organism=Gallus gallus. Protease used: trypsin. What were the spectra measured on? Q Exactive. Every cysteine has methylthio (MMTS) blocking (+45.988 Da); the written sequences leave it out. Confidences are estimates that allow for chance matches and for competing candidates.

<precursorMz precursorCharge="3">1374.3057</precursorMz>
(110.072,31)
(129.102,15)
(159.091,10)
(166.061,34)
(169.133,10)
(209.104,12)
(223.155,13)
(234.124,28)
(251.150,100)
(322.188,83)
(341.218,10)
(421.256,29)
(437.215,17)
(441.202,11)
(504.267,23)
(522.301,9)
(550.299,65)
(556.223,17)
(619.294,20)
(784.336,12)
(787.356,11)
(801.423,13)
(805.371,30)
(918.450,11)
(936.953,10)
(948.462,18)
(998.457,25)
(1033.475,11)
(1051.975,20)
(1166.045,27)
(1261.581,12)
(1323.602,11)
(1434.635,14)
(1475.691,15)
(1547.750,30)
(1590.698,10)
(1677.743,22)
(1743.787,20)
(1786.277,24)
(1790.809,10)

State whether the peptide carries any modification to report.
No reportable modification.

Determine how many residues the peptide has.
Peptide length = 36 residues.

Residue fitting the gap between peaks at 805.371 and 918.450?
The gap amounts to 113.079; the matching residue is leucine or isoleucine (L/I) at residue mass 113.084.

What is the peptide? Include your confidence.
{"IHAVEPWDGKDGELPVEDDIDLSDVDLDDIWDKDEL": "confident"}

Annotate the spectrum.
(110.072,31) [imm H]
(129.102,15) [?]
(159.091,10) [imm W]
(166.061,34) [?]
(169.133,10) [?]
(209.104,12) [internal-HA]
(223.155,13) [a2]
(234.124,28) [?]
(251.150,100) [b2]
(322.188,83) [b3]
(341.218,10) [?]
(421.256,29) [b4]
(437.215,17) [internal-HAVE]
(441.202,11) [?]
(504.267,23) [y4]
(522.301,9) [a5]
(550.299,65) [b5]
(556.223,17) [internal-PVEDD]
(619.294,20) [y5]
(784.336,12) [?]
(787.356,11) [y6-H2O]
(801.423,13) [?]
(805.371,30) [y6]
(918.450,11) [y7]
(936.953,10) [b17++]
(948.462,18) [b8]
(998.457,25) [?]
(1033.475,11) [y8]
(1051.975,20) [b19++]
(1166.045,27) [b21++]
(1261.581,12) [y10]
(1323.602,11) [b24++]
(1434.635,14) [?]
(1475.691,15) [y12]
(1547.750,30) [b14]
(1590.698,10) [y13]
(1677.743,22) [y14]
(1743.787,20) [?]
(1786.277,24) [y31++]
(1790.809,10) [y15]

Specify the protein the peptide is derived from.
Protein disulfide-isomerase A6 (PDIA6, A0A8V0XGH4), residues 412 to 447.